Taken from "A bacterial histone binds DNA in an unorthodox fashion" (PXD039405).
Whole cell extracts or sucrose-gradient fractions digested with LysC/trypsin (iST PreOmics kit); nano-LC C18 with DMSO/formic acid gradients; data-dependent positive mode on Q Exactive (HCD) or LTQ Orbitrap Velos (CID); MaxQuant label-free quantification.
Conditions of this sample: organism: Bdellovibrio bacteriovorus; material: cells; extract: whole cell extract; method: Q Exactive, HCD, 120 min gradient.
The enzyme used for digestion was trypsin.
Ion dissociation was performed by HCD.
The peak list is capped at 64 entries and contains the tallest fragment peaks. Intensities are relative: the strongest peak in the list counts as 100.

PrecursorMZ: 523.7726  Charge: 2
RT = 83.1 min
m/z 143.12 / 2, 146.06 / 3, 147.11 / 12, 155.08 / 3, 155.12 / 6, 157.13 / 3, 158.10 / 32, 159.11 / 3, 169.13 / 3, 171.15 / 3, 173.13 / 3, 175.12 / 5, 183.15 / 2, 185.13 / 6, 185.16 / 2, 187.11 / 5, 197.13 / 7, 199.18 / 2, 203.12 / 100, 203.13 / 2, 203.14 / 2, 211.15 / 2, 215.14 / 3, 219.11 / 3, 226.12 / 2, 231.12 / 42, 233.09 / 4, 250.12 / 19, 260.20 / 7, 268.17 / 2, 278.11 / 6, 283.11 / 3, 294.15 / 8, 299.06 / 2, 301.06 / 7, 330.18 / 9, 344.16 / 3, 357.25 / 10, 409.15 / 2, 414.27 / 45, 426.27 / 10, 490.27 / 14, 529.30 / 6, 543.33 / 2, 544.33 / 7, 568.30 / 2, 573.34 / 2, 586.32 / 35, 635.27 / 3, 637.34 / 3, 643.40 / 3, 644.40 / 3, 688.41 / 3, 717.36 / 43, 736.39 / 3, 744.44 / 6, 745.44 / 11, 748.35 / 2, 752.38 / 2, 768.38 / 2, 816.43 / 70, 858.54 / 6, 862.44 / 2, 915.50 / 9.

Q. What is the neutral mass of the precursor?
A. Multiplying (m/z − 1.00728) by 2 gives a neutral mass of 1045.531 Da.

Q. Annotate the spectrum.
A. 147.11 y1 +K | 260.20 y2 +L | 357.25 y3 +P | 414.27 y4 +G | 529.30 y5 +N[Deamidated] | 586.32 y6 +G | 717.36 y7 +M | 816.43 y8 +V | 915.50 y9 +V | 231.12 b2 +MV | 330.18 b3 +V | 203.12 a2 | 155.08 internal-GP | 183.15 internal-PL-CO | 211.15 internal-PL | 268.17 internal-GPL

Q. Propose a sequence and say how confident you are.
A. MVVMGN[Deamidated]GPLK [0.99]

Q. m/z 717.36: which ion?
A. m/z: 717.36 | Ion: y7 | Description: the last 7 residues (MGNGPLK), charge 1+